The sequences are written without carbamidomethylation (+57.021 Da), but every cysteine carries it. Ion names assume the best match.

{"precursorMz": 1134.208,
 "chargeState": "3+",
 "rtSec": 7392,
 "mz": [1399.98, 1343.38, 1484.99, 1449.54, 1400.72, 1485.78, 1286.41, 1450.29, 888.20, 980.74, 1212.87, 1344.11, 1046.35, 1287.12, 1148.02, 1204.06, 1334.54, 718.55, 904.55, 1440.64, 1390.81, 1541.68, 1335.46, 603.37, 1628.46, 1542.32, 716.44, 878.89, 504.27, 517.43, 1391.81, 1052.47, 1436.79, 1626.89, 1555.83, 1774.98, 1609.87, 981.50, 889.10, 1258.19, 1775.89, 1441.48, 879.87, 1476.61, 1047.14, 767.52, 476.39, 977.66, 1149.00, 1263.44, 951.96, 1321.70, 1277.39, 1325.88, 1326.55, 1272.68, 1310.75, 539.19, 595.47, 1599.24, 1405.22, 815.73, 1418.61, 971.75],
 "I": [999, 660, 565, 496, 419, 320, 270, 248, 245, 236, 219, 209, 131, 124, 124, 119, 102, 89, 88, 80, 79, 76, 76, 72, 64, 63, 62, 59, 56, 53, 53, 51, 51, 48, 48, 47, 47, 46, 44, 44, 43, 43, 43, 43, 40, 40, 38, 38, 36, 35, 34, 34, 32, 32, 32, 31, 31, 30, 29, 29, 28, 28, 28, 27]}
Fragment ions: [(517.43, "y(5)"), (767.52, "y(7)"), (904.55, "y(8)"), (1321.70, "y(13)"), (718.55, "y(14)^2+"), (1774.98, "y(17)"), (888.20, "y(17)^2+"), (951.96, "y(19)^2+"), (980.74, "y(20)^2+"), (1046.35, "y(21)^2+"), (1148.02, "y(23)^2+"), (1212.87, "y(24)^2+"), (1286.41, "y(25)^2+"), (1343.38, "y(26)^2+"), (1399.98, "y(27)^2+"), (1449.54, "y(28)^2+"), (1484.99, "y(29)^2+"), (504.27, "b(5)"), (603.37, "b(6)"), (716.44, "b(7)"), (977.66, "b(9)"), (1310.75, "b(12)"), (1555.83, "b(15)"), (1626.89, "b(16)"), (1418.61, "y(14)-17"), (1334.54, "y(26)-18^2+ or y(26)-17^2+"), (1440.64, "y(28)-17^2+ or y(28)-18^2+"), (1775.89, "y(17) isotope")]
Suggested sequence: M[+15.9949]GDIAVINFEGFMGGAPLENGSGTDHHLELGAK 99%
Share of listed intensity explained: 64%; Cleavages seen: 17 of 32; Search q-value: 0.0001; Species: Bdellovibrio bacteriovorus

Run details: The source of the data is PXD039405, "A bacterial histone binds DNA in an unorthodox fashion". Experimental condition: organism: Bdellovibrio bacteriovorus; material: cells; extract: sucrose gradient top fraction (soluble cytosolic proteins); method: LTQ Orbitrap Velos, CID, 120 min stepped gradient. Cleavage enzyme: trypsin. Fragmentation technique: CID. Fragment masses are of low resolution, good to about 0.5 m/z.